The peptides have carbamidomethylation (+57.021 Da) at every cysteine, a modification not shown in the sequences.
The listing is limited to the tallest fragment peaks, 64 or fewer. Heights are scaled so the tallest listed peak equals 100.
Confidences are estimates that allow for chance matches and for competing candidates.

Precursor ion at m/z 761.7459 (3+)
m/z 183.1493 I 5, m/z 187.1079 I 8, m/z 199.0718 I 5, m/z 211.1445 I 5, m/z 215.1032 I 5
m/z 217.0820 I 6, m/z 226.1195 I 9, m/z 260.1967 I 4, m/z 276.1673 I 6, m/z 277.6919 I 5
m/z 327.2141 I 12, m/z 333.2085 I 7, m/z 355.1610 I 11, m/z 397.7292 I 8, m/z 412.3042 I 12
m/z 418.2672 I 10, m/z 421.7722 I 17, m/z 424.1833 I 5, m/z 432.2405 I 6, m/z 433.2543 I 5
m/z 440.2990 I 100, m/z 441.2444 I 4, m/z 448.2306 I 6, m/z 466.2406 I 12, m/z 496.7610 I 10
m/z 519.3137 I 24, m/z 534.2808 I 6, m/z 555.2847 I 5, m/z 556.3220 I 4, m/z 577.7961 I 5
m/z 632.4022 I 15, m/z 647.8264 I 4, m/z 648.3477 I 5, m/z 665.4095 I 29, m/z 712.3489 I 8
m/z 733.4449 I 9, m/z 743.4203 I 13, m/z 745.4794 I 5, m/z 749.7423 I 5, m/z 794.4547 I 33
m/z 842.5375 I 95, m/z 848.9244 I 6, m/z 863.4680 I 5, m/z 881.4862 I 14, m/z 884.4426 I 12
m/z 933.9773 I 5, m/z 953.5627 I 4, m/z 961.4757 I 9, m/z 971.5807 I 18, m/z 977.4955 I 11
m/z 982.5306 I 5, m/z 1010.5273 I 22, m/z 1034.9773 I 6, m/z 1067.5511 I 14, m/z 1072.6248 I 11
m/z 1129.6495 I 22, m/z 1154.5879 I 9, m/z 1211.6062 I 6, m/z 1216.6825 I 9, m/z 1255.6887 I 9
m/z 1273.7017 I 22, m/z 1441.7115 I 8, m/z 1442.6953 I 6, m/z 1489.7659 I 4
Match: RAVLPQESEGSGTEPLITGTLK (secure)
Modified residues: none; Theoretical neutral mass: 2282.2118 Da; Bonds covered: 16 of 21; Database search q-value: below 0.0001; Source protein: Protein AMBP (Ambp, Q07456); Location: 204-225; Organism: Mus musculus; Precursor neutral mass: 2282.216 Da; Residues whose order the peaks leave open: R1-V3, P5-Q6, G19-T20, L21-K22
Fragment ions: b4 (440.2990); y8 (842.5375); b7 (794.4547); b6 (665.4095); y5 (519.3137); y11 (1129.6495); y13 (1273.7017); b9 (1010.5273); y9 (971.5807); y8 2+ (421.7722); y6 (632.4022); b8 (881.4862); b10 (1067.5511); a4 (412.3042); b3 (327.2141); y10 (1072.6248); internal PQE (355.1610); b9-H2O 2+ (496.7610); y4 (418.2672); y13-H2O (1255.6887); internal PQ (226.1195); b11 (1154.5879); y12 (1216.6825); b7 2+ (397.7292); b14 (1441.7115); b14-H2O 2+ (712.3489); b6 2+ (333.2085); internal ES (217.0820); b12 (1211.6062); b8-H2O 2+ (432.2405); b10 2+ (534.2808); y7 (745.4794); internal ES-H2O (199.0718); b8-H2O (863.4680); internal LP-CO (183.1493); internal LP (211.1445); a9 (982.5306); b11 2+ (577.7961); b8 2+ (441.2444); b13-H2O 2+ (647.8264); y11-H2O 2+ (556.3220); y9-H2O (953.5627); y2 (260.1967); y15 (1489.7659)

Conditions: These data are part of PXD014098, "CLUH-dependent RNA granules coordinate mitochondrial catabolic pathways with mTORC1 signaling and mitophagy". Taxon: Mus musculus. The sample: material: primary hepatocytes; genotype: liver-specific Cluh knockout. Proteins were digested with trypsin. Instrument and fragmentation method: Q Exactive, HCD.